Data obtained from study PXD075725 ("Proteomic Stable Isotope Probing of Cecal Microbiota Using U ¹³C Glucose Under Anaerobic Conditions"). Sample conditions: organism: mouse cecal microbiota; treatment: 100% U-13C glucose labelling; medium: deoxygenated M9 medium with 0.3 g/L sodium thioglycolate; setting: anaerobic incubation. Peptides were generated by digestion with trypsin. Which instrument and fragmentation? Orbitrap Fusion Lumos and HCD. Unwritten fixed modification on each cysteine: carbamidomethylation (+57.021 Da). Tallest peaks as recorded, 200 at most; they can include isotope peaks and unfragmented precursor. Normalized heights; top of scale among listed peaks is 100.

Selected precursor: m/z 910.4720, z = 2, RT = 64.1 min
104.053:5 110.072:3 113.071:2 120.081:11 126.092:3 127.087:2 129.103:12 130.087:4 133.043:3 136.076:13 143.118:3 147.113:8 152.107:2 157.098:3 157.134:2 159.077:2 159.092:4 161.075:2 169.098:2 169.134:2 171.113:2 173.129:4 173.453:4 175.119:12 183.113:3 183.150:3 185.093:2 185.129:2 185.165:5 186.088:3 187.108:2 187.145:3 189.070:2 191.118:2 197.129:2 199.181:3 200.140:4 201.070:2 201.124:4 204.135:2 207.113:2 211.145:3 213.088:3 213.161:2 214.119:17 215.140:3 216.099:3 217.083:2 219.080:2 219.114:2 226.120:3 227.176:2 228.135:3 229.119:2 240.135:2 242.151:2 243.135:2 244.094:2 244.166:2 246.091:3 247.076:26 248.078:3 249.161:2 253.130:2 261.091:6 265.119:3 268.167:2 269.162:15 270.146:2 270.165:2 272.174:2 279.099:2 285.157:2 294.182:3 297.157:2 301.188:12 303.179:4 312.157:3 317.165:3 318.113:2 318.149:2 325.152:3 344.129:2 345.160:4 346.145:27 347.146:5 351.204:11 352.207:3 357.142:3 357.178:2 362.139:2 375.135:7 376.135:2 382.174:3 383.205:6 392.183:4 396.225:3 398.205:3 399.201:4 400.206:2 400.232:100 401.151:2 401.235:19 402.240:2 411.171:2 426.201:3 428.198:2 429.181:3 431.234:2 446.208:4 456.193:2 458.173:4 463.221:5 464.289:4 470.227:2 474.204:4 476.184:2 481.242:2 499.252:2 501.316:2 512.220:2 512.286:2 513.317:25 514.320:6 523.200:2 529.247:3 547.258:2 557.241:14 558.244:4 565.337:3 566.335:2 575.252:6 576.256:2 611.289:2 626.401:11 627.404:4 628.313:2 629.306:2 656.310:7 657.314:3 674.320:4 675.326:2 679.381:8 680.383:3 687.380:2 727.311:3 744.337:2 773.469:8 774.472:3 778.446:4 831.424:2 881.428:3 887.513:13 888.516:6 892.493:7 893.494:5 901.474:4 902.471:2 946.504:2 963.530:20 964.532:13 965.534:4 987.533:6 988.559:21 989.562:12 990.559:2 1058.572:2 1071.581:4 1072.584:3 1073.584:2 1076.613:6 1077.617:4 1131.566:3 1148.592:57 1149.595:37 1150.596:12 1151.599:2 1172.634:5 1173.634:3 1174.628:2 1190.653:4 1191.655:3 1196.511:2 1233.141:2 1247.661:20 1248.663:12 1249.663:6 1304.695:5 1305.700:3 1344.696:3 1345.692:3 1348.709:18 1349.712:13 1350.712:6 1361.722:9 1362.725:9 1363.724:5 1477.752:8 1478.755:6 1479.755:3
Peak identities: 147.113 [y1 +K], 294.182 [y2 +F], 464.289 [y4 +VA], 565.337 [y5 +T], 679.381 [y6 +N], 778.446 [y7 +V], 892.493 [y8 +N], 963.530 [y9 +A], 1076.613 [y10 +I], 1190.653 [y11 +N], 1304.695 [y12 +N], 1361.722 [y13 +G], 247.076 [b2 +MD], 346.145 [b3 +V], 744.337 [b7], 129.103 [y1-H2O], 130.087 [y1-NH3], 946.504 [y9-NH3], 1344.696 [y13-NH3], 727.311 [b7-NH3], 219.080 [a2], 318.149 [a3], 901.474 [parent-H2O++], 285.157 [IGN internal], 399.201 [IGNN internal], 104.053 [imm(M)], 120.081 [imm(F)], 248.078 [b2 M+1], 347.146 [b3 M+1], 566.335 [y5 M+1], 680.383 [y6 M+1], 893.494 [y8 M+1], 964.532 [y9 M+1], 965.534 [y9 M+2], 1077.617 [y10 M+1], 1191.655 [y11 M+1], 1305.700 [y12 M+1], 1345.692 [y13-NH3 M+1], 1362.725 [y13 M+1], 1363.724 [y13 M+2]
Possible sequences: {"MDVIGNNIANVNTVAFK": "very strong, 99%"}
Modifications: none
Mass error: -0.2 ppm
Cleavages seen: 14 of 16
Measured neutral mass: 1818.929 Da
Probable co-eluting peptide: VGGMETVCTNFLLPGAR (2+, m/z 911.45): 157.098 [b2], 175.119 [y1], 214.119 [b3], 303.179 [y3], 345.160 [b4], 400.232 [y4], 474.204 [b5], 513.317 [y5], 575.252 [b6], 626.401 [y6], 674.320 [b7], 773.469 [y7], 887.513 [y8], 988.559 [y9], 1148.592 [y10], 1196.511 [b11], 1247.661 [y11], 1348.709 [y12], 1477.752 [y13]